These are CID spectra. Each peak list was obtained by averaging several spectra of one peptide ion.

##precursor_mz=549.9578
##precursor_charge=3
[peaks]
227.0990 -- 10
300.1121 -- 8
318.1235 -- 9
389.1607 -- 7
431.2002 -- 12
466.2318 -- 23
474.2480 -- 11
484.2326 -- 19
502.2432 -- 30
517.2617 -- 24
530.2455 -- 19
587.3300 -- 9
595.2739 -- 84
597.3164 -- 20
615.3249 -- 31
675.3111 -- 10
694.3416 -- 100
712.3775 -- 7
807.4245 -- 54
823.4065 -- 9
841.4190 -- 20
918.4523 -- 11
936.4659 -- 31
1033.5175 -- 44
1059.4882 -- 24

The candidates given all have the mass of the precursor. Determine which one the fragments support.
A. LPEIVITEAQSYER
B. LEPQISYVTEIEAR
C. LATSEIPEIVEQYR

Which one? C, LATSEIPEIVEQYR.

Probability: 99%
Peak assignments: y5 (694.3416), y4 (595.2739), y6 (807.4245), y8 (1033.5175), y7 (936.4659), b6 (615.3249), b5 (502.2432), y8++ (517.2617), y3 (466.2318), b6-H2O (597.3164), b8 (841.4190), b5-H2O (484.2326), int TSEI (431.2002), a5 (474.2480), y7-H2O (918.4523), int PE (227.0990), b8-H2O (823.4065), a6 (587.3300), int TSE (318.1235), int TSE-H2O (300.1121), int ATSE (389.1607), b7 (712.3775)